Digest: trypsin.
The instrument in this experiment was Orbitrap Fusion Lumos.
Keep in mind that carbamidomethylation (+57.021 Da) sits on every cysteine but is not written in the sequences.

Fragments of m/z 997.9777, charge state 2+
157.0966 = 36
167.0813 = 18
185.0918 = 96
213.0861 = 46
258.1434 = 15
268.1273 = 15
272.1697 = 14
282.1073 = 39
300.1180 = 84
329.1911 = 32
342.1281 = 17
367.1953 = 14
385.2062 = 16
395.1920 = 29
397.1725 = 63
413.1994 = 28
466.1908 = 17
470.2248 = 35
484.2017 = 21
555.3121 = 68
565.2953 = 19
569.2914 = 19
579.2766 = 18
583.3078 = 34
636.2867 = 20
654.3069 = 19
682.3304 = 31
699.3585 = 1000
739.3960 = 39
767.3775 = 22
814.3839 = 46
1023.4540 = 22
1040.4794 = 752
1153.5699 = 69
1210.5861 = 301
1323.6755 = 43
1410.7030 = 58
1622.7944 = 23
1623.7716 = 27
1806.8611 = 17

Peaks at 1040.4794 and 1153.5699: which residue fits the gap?
Peak-to-peak difference 113.0905; matches leucine or isoleucine (L/I), residue mass 113.0841.

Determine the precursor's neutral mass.
Result 1993.941 Da; calc: (m/z − 1.00728) × 2.

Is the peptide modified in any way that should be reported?
None.

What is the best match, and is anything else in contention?
TSPSPDSLGLPEDPCLGPR 0.99

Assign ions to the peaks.
y2 272.1697
y3 329.1911
y6 699.3585
y7 814.3839
y9 1040.4794
y10 1153.5699
y11 1210.5861
y12 1323.6755
y13 1410.7030
y15 1622.7944
y17 1806.8611
b5 470.2248
y6-NH3 682.3304
y9-NH3 1023.4540
b3-H2O 268.1273
a3 258.1434
internal-SP-CO 157.0966
internal-SP-H2O 167.0813
internal-SP 185.0918
internal-PD 213.0861
internal-SPD-H2O 282.1073
internal-SPD 300.1180
internal-PED 342.1281
internal-PSPD 397.1725
internal-PDSL 413.1994
internal-PSPDS 484.2017
internal-PDSLGL 583.3078

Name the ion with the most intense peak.
The peak at m/z 699.3585 is assigned to y6, which represents the last 6 residues (PCLGPR), charge 1+.

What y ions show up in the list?
y2, y3, y6, y7, y9, y10, y11, y12, y13, y15 and y17.

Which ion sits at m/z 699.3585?
Ion y6 is the peak at m/z 699.3585: the last 6 residues (PCLGPR), charge 1+.